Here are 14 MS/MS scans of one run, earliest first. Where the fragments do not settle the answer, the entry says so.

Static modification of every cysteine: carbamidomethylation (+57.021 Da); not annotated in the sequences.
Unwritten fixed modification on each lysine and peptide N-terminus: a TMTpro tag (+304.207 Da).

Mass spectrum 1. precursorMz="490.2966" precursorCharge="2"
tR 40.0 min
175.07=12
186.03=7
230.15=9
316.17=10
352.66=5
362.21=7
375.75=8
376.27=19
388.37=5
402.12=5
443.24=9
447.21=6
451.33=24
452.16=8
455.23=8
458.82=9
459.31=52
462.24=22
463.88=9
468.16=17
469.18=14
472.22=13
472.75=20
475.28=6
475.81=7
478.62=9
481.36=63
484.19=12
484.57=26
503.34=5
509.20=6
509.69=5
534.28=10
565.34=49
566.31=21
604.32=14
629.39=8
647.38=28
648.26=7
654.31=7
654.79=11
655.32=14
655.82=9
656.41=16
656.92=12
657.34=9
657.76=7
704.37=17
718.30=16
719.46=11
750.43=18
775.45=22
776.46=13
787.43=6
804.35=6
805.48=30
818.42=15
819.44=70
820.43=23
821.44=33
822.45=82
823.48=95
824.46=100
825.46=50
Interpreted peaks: y1 (175.07), y3-NH3 (316.17), b1 (376.27), b2 (447.21), precursor-H2O++ (481.36), b3 (534.28), y6 (604.32), b4-H2O (629.39), b4 (647.38), b4 isotope (648.26), b5 (704.37), b6-H2O (787.43), b6 (805.48)
ID: AASLGTR
Certainty: 0.80

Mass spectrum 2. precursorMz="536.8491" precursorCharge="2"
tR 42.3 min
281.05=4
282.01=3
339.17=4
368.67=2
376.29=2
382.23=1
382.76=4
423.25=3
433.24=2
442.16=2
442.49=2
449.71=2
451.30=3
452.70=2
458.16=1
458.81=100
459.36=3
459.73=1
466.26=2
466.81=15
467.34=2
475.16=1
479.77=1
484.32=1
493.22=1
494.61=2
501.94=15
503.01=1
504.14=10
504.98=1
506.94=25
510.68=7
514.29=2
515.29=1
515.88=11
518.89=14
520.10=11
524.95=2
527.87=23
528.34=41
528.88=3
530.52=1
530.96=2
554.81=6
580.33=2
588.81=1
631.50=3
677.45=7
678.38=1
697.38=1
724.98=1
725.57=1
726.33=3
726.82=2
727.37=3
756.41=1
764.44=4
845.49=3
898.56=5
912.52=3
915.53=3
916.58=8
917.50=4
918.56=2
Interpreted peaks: nothing assigned
ID: not identified

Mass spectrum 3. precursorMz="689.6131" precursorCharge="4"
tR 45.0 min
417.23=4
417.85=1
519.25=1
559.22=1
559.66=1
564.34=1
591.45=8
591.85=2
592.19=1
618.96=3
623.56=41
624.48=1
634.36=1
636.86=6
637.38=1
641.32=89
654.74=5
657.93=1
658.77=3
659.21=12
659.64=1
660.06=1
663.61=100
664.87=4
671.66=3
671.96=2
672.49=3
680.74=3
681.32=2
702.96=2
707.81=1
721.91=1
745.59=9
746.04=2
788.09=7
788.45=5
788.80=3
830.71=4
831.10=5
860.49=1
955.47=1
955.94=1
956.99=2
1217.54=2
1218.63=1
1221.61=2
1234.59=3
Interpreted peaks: nothing assigned
ID: no peptide assigned

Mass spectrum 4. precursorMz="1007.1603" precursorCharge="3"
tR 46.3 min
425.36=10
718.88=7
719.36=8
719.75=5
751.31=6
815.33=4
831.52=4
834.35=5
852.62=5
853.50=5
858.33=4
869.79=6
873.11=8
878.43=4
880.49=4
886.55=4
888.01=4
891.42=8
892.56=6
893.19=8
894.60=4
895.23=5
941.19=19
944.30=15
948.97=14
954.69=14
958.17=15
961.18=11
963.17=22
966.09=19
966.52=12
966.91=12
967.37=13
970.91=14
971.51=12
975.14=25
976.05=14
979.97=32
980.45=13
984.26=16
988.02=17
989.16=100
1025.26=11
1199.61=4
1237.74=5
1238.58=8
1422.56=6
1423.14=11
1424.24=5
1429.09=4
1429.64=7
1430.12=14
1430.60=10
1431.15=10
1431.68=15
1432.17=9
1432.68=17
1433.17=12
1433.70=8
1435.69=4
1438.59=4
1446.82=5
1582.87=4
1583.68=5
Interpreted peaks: nothing assigned
ID: unassigned

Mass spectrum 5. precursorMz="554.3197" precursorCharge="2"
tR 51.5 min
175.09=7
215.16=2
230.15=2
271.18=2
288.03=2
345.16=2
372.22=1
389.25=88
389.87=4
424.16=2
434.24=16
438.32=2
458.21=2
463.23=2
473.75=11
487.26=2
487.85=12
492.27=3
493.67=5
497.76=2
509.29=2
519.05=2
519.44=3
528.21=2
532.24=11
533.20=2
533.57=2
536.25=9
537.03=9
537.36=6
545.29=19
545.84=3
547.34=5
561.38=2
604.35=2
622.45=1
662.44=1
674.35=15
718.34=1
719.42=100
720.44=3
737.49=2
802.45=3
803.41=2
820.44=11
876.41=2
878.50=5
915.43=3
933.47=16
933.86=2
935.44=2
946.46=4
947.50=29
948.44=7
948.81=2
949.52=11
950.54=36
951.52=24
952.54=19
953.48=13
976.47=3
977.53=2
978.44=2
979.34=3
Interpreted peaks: y1 (175.09), y2-NH3 (271.18), y3 (389.25), b1 (434.24), a2 (519.44), precursor-H2O++ (545.29), b2 (547.34), b3 (604.35), y6 (674.35), b4 (719.42), b4 isotope (720.44), b5-H2O (802.45), b5-H2O isotope (803.41), b5 (820.44), b6-H2O (915.43), b6 (933.47)
ID: EIGDTLR
Certainty: 0.95
Matched intensity: 52%
Protein: Proline--tRNA ligase (proS, A0A291QGG4)

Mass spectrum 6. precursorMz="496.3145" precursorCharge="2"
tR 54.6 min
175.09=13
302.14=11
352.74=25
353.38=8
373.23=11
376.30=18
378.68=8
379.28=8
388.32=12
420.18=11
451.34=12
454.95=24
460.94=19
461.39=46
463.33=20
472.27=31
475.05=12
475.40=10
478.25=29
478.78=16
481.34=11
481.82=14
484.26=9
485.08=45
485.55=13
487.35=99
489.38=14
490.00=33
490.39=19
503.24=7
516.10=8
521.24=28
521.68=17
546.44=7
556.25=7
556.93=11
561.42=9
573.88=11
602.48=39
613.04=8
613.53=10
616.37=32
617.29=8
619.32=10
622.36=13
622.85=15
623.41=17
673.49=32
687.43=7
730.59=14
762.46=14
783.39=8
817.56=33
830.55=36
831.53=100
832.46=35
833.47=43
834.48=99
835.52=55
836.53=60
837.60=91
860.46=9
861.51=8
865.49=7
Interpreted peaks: y1 (175.09), y3-NH3 (302.14), y4-NH3 (373.23), b1 (376.30), a2 (461.39), precursor-H2O++ (487.35), b2 (489.38), y5 (503.24), b3 (602.48), y6 (616.37), y6 isotope (617.29), b4 (673.49), b5 (730.59), b6 (817.56)
ID: ALLAGSR
Certainty: 0.75

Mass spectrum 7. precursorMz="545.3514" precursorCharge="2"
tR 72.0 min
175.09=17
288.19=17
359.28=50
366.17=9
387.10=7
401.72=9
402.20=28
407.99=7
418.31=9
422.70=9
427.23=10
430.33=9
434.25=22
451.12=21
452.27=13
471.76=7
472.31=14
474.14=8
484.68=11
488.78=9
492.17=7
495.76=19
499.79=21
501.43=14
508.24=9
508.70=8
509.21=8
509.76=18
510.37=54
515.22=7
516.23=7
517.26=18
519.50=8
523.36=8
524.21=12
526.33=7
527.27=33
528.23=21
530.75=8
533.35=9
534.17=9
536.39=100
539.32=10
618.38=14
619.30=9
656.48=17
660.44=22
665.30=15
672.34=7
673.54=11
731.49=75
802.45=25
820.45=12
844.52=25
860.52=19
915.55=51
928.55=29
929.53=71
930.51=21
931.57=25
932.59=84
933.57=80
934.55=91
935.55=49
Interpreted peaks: y1 (175.09), y2 (288.19), y3 (359.28), b1 (418.31), y4 (474.14), b2 (517.26), precursor-H2O++ (536.39), y6 (672.34), b4 (731.49), b5 (802.45), b6 (915.55)
ID: IVVDALR
Certainty: 0.40
Next best: IAELALR, probability 0.25; EILAALR, probability 0.10
More than one sequence is compatible with the scan.

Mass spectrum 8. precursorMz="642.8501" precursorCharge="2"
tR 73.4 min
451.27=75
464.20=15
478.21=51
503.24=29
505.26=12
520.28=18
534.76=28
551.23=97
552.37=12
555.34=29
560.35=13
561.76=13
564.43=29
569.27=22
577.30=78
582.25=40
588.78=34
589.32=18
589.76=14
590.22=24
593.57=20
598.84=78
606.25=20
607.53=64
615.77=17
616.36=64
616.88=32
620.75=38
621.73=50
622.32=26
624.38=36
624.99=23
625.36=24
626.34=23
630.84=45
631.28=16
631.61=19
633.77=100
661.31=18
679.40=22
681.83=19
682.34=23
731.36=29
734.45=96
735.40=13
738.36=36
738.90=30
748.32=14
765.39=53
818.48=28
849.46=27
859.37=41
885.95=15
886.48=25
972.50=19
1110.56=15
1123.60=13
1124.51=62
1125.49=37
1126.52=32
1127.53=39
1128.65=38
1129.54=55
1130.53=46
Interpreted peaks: y4-NH3 (503.24), y4 (520.28), b2 (551.23), b2 isotope (552.37), a3 (624.38), precursor-H2O++ (633.77), y6 (734.45), y6 isotope (735.40), b4 (765.39), y7 (849.46), b7 (1110.56)
ID: MDTLPTFR
Certainty: 0.85
Matched intensity: 23%
Protein: Putative secreted protein (KY5_2375, A0A291Q7C2)

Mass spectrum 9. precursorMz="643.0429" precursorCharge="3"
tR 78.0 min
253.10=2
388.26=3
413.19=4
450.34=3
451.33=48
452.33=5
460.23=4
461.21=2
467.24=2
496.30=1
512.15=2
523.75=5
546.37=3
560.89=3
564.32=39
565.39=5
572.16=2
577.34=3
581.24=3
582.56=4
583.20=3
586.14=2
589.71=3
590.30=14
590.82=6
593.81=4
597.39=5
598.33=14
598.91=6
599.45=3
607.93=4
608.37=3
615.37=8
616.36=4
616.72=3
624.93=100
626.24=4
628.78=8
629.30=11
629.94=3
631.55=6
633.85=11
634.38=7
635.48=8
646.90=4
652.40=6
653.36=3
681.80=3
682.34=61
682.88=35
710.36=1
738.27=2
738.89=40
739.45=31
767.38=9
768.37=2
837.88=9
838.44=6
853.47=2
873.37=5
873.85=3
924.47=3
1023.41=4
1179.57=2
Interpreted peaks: y1 (451.33), y1 isotope (452.33), y2-H2O (546.37), y2 (564.32), y2 isotope (565.39), b8++ (590.30), y9-H2O++ (628.78), y3 (635.48), b9++ (646.90), b10++ (682.34), b11++ (738.89), b4 (767.38), b4 isotope (768.37), b8 (1179.57)
ID: GQYNPSLDLALK
Certainty: 0.95
Matched intensity: 41%
Protein: Transcriptional regulator, HTH_3 family (KY5_4917, A0A291QES6)

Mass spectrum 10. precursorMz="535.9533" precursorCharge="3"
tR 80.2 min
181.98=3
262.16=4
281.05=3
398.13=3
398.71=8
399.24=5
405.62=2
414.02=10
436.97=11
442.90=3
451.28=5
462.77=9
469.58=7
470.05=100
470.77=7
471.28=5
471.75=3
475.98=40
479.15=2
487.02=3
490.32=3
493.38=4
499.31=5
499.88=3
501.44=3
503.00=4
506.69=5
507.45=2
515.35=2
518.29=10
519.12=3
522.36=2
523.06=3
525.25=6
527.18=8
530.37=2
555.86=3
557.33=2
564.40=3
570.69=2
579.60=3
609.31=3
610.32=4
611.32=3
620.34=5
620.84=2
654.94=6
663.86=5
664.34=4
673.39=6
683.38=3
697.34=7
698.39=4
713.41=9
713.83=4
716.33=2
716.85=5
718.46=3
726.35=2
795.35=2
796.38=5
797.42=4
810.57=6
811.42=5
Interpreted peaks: nothing assigned
ID: none found

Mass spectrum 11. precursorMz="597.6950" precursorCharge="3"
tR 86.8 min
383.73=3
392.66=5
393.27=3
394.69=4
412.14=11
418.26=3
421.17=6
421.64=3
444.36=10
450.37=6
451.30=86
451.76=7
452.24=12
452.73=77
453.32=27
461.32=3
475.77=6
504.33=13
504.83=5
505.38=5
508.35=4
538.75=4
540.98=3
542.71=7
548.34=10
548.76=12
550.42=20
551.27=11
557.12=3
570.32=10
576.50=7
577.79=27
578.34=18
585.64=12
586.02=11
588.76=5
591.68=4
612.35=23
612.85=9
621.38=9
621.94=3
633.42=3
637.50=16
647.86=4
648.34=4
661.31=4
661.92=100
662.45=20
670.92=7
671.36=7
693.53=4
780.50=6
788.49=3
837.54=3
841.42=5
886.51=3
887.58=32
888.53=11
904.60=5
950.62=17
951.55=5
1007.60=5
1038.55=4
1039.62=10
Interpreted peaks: nothing assigned
ID: unassigned

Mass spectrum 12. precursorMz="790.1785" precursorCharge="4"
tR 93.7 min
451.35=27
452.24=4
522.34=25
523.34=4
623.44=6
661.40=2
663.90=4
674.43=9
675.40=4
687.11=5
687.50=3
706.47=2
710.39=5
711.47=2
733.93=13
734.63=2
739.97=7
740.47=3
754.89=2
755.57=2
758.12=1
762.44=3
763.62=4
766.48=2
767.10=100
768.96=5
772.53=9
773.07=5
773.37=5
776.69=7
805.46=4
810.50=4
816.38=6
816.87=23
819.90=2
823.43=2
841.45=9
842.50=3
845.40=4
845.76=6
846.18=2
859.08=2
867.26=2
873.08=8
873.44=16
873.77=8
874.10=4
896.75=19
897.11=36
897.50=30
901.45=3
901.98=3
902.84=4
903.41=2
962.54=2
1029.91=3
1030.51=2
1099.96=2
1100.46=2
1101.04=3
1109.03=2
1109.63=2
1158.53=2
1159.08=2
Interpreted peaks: nothing assigned
ID: none found

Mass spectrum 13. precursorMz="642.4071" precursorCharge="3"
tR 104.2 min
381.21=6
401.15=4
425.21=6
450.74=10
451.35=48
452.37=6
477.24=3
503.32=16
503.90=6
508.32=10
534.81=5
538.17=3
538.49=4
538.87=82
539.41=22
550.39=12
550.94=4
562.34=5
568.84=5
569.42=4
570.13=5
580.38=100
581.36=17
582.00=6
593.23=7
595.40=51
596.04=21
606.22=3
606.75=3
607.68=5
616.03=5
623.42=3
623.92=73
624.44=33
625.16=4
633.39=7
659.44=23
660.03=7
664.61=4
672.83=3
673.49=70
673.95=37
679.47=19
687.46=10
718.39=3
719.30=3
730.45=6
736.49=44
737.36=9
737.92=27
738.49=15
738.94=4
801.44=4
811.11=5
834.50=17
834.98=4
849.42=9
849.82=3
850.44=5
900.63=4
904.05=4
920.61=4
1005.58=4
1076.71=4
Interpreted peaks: nothing assigned
ID: unknown

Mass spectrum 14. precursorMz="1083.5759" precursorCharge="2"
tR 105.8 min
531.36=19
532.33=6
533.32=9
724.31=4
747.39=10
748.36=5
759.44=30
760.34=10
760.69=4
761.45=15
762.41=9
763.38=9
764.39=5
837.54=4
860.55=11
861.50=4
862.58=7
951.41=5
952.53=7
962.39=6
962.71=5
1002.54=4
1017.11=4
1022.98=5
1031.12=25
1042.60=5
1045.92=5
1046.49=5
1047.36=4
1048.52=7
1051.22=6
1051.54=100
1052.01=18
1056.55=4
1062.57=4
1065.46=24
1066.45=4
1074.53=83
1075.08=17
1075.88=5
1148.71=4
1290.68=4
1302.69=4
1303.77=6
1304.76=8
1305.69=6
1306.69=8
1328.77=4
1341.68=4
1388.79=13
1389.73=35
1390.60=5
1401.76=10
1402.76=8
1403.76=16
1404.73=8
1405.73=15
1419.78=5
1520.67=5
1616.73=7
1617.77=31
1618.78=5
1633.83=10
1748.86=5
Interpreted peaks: nothing assigned
ID: none found

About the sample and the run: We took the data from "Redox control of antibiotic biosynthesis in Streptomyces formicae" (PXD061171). Source organism: Streptomyces formicae. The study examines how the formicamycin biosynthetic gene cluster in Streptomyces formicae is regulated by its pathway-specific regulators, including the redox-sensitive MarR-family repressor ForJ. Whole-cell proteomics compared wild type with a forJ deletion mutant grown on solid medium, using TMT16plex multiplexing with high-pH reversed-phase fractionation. Recorded for this sample: material: whole-cell biomass; medium: SFM agar; time: 5 days growth. The protein sample was treated with trypsin for digestion. The instrument was Orbitrap Eclipse, and the fragmentation method was CID. MS2 resolution: low (0.5 m/z tolerance).